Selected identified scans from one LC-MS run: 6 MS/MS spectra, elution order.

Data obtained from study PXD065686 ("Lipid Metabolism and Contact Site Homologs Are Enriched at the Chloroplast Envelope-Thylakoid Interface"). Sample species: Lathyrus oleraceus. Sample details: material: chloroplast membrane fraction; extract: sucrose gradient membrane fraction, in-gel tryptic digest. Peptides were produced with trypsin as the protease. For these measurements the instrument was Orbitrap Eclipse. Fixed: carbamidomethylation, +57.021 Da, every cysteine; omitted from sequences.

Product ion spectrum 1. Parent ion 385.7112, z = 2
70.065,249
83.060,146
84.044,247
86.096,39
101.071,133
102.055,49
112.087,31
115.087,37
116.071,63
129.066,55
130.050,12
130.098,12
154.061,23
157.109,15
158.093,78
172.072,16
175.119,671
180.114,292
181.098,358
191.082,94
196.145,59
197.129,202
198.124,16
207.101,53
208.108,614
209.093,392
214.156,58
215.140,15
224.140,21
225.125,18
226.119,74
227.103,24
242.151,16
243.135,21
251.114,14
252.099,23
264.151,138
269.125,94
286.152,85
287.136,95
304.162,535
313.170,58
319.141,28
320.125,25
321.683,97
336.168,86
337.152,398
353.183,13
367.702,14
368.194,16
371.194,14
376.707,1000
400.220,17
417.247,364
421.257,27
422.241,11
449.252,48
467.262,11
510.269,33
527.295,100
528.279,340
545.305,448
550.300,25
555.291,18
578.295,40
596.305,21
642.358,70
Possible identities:
- QPAGIER (almost certain)
Calculated monoisotopic mass: 769.4083 Da | Matched intensity: 79% | From protein: Uncharacterized protein (KIW84_011410, A0A9D5BEU9) | Position in protein: 10-16
Peak identities:
376.707	prec-H2O++
175.119	y1
208.108	b2-H2O
304.162	y2
545.305	y5
337.152	b4-NH3
209.093	b2-NH3
417.247	y3
528.279	y5-NH3
70.065	P immonium
84.044	E-H2O immonium
264.151	y5-H2O++
101.071	a1
527.295	y5-H2O
321.683	y6++
287.136	y2-NH3
336.168	b4-H2O
286.152	y2-H2O
158.093	y1-NH3
226.119	b2
642.358	y6
313.170	y6-NH3++
129.066	int. AG
102.055	E immonium
449.252	b5-H2O
578.295	b6-H2O
86.096	L/I immonium
112.087	R-NH3 immonium
596.305	b6
243.135	int. IE
225.125	int. IE-H2O
400.220	y3-NH3
242.151	int. AGI
198.124	a2
157.109	y1-H2O
215.140	int. IE-CO
371.194	int. AGIE
467.262	b5

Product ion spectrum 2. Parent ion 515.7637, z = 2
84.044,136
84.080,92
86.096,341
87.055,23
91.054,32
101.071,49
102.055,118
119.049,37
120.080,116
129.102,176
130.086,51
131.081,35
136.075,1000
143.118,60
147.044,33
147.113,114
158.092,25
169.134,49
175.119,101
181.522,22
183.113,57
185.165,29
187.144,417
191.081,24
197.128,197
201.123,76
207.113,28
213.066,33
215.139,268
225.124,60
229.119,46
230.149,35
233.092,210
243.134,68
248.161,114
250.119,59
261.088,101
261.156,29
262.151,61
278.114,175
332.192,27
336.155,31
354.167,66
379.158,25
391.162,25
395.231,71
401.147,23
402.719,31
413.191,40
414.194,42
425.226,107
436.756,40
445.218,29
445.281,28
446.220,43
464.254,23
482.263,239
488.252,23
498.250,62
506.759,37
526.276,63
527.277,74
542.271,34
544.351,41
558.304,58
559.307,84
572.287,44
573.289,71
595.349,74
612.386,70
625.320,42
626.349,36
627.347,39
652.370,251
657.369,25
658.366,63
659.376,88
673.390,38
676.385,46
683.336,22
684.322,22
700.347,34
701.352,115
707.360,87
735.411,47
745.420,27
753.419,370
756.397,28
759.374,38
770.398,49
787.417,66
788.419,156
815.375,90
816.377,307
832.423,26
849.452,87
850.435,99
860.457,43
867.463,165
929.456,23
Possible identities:
- YNTGISFTK (almost certain)
Calculated monoisotopic mass: 1029.5131 Da | Matched intensity: 47% | From protein: Voltage-dependent anion-selective channel protein 2 (KIW84_025012, A0A9D4YH14) | Position in protein: 190-198
Peak identities:
136.075	Y immonium
753.419	y7
86.096	L/I immonium
652.370	y6
482.263	y4
129.102	y1-H2O
278.114	b2
867.463	y8
120.080	F immonium
248.161	y2
147.113	y1
425.226	y8-H2O++
261.088	b2-NH3
850.435	y8-NH3
84.080	K-NH3 immonium
849.452	y8-H2O
201.123	int. IS
595.349	y5
395.231	y3
250.119	a2
183.113	int. IS-H2O
130.086	y1-NH3
735.411	y7-H2O
506.759	prec-H2O++
230.149	y2-H2O
336.155	int. SFT
379.158	b3
87.055	N immonium
464.254	y4-H2O

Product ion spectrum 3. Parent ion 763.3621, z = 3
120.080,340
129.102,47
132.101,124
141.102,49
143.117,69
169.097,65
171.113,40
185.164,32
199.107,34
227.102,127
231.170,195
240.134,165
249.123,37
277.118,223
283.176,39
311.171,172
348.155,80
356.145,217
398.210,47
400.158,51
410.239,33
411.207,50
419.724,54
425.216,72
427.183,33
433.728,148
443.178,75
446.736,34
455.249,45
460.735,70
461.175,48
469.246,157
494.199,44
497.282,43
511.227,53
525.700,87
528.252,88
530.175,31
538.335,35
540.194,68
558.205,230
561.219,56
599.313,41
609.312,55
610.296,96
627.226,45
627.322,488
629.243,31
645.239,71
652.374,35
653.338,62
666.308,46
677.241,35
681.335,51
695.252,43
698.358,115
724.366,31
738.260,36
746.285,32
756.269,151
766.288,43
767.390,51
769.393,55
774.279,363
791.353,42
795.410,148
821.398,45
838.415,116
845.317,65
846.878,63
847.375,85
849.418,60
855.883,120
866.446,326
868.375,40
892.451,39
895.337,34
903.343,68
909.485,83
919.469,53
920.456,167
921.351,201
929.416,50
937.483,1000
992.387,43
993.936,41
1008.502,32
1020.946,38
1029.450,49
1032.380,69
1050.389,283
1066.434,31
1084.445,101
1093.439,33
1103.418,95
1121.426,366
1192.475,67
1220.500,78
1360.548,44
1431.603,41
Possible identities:
- GNNNKVPAAAPEESDSEFEAVI (almost certain)
Calculated monoisotopic mass: 2287.0604 Da | Matched intensity: 61% | From protein: Uncharacterized protein (KIW84_040770, A0A9D5AKI6) | Position in protein: 135-156
Peak identities:
937.483	b10
627.322	b6
120.080	F immonium
866.446	b9
558.205	int. PEESD
277.118	int. EF
356.145	int. PEE
231.170	y2
311.171	int. PAAA
920.456	b10-NH3
240.134	int. PAA
469.246	b10++
795.410	b8
433.728	b9++
227.102	int. PE
132.101	y1
855.883	b17++
610.296	b6-NH3
528.252	b5
847.375	b17-NH3++
909.485	a10
348.155	int. FEA
443.178	int. PEES
425.216	b9-NH3++
645.239	int. PEESDS
460.735	b10-NH3++
143.117	int. AV-CO
169.097	int. PA
846.878	b17-H2O++
849.418	b9-NH3
609.312	b6-H2O
919.469	b10-H2O
511.227	b5-NH3
400.158	b4
929.416	b18++
1029.450	b20++
141.102	int. PA-CO
398.210	b8++
791.353	b16++
993.936	b19++
171.113	int. AV
1020.946	b20-NH3++
249.123	int. EF-CO
199.107	int. PE-CO
427.183	int. APEE
724.366	b7

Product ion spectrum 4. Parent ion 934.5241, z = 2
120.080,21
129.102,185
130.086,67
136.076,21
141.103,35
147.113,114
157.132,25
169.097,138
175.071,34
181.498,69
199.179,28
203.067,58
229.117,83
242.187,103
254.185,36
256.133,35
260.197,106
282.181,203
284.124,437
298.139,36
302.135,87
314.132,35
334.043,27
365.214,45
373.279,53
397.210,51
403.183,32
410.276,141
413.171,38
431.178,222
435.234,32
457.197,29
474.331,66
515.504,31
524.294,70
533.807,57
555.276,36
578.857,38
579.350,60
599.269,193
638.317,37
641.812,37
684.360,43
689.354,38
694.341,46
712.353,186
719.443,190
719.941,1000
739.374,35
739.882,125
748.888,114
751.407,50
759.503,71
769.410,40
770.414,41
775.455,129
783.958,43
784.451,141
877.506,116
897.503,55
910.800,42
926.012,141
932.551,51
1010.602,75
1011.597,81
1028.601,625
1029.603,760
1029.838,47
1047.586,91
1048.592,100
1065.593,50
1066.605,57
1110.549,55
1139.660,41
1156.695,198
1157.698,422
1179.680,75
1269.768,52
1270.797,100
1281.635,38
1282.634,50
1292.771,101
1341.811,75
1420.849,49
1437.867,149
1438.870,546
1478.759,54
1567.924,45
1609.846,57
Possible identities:
- DSVEPAIKPGDATLTLIK (almost certain)
Calculated monoisotopic mass: 1867.0302 Da | Matched intensity: 56% | From protein: Nuclear transport factor 2 domain-containing protein (KIW84_035797, A0A9D4Y338) | Position in protein: 188-205
Peak identities:
1029.603	y10 isotope
1028.601	y10
284.124	b3-H2O
431.178	b4
282.181	int. PAI
1156.695	y11
599.269	b6
719.443	y14++
712.353	b7
129.102	y1-H2O
1437.867	y14
926.012	prec-NH3++
410.276	int. PAIK
775.455	y15-NH3++
739.882	b15-NH3++
147.113	y1
260.197	y2
242.187	y2-H2O
302.135	b3
1011.597	y10-H2O isotope
1010.602	y10-H2O
759.503	y7
130.086	y1-NH3
474.331	y4
203.067	b2
1478.759	b15-NH3
373.279	y3
1269.768	y12
397.210	int. VEPA
1282.634	b13 isotope
1420.849	y14-NH3
694.341	b7-H2O
684.360	a7
783.958	y15++
1139.660	y11-NH3
578.857	y11++
1281.635	b13
413.171	b4-H2O
689.354	b14-NH3++
555.276	b11++
298.139	int. EPA
739.374	b15-H2O++
175.071	a2
403.183	a4

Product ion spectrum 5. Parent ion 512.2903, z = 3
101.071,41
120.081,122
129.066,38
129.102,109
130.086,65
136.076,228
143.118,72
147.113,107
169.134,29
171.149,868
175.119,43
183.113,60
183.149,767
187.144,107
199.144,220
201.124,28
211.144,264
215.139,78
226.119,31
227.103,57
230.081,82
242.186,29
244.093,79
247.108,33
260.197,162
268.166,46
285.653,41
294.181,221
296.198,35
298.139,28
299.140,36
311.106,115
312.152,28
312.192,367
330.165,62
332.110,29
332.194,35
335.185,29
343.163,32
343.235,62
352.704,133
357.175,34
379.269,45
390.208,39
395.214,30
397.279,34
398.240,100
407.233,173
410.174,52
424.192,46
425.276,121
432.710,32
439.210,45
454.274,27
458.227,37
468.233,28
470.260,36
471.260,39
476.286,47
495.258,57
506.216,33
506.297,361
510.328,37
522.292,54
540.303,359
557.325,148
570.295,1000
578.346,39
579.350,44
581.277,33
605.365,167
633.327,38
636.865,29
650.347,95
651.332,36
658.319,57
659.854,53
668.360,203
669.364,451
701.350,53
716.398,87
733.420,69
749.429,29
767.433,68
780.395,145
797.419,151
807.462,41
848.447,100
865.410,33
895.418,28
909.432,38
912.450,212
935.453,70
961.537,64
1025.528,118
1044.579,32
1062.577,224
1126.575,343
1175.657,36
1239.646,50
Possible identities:
- VVPITLDQVYM(ox)LK (almost certain)
Calculated monoisotopic mass: 1533.8477 Da | Matched intensity: 77% | From protein: Protein TIC 22, chloroplastic (TIC22, Q9ZST9) | Position in protein: 119-131
Peak identities:
570.295	y4
171.149	a2
183.149	int. PI-CO
669.364	y5
312.192	int. PIT
506.297	y4-CH4SO
540.303	int. PITLD
1126.575	y9
211.144	int. PI
136.076	Y immonium
1062.577	y9-CH4SO
294.181	int. PIT-H2O
199.144	b2
912.450	y7
668.360	int. PITLDQ
407.233	y3
605.365	y5-CH4SO
260.197	y2
797.419	y6
780.395	y6-NH3
425.276	int. PITL
1025.528	y8
311.106	int. YM(ox)
129.102	y1-H2O
147.113	y1
187.144	int. IT-CO
848.447	y7-CH4SO
244.093	int. DQ
215.139	int. IT
733.420	y6-CH4SO
130.086	y1-NH3
961.537	y8-CH4SO
343.235	y3-CH4SO
330.165	int. TLD
659.854	y11-H2O++
410.174	int. VYM(ox)
1239.646	y10
424.192	int. YM(ox)L
101.071	Q immonium
285.653	y4++
390.208	y3-NH3
510.328	b5
458.227	int. TLDQ
296.198	b3
357.175	int. LDQ
343.163	int. DQV
242.186	y2-H2O
335.185	y5++
895.418	y7-NH3

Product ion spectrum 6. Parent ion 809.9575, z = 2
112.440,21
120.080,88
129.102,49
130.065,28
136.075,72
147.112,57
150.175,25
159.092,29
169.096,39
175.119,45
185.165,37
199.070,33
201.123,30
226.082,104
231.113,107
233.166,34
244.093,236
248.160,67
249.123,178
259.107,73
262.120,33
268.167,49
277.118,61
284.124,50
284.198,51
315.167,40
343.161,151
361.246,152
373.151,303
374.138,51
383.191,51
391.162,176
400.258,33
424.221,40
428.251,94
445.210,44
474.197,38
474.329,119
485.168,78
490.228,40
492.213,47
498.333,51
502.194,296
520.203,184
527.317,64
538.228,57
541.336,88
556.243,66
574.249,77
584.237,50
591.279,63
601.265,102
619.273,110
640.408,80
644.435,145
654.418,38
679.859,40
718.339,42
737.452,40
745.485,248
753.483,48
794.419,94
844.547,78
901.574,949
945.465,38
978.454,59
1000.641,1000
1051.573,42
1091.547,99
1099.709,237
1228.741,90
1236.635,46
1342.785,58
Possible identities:
- EFNEVVGVTGLILTK (almost certain)
Calculated monoisotopic mass: 1617.8978 Da | Matched intensity: 73% | From protein: SRP54-type proteins GTP-binding domain-containing protein (KIW84_045153, A0A9D5ARC7) | Position in protein: 306-320
Peak identities:
1000.641	y10
901.574	y9
373.151	b3-H2O
502.194	b4-H2O
745.485	y7
1099.709	y11
244.093	int. NE
520.203	b4
249.123	a2
391.162	b3
361.246	y3
343.161	int. NEV
644.435	y6
474.329	y4
619.273	b5
226.082	int. NE-H2O
601.265	b5-H2O
1228.741	y12
120.080	F immonium
844.547	y8
259.107	b2-H2O
248.160	y2
591.279	a5
277.118	b2
1342.785	y13
147.112	y1
374.138	b3-NH3
284.198	int. GLI
129.102	y1-H2O
718.339	b6
490.228	int. FNEV
315.167	int. GVTG
262.120	int. FN
201.123	int. VT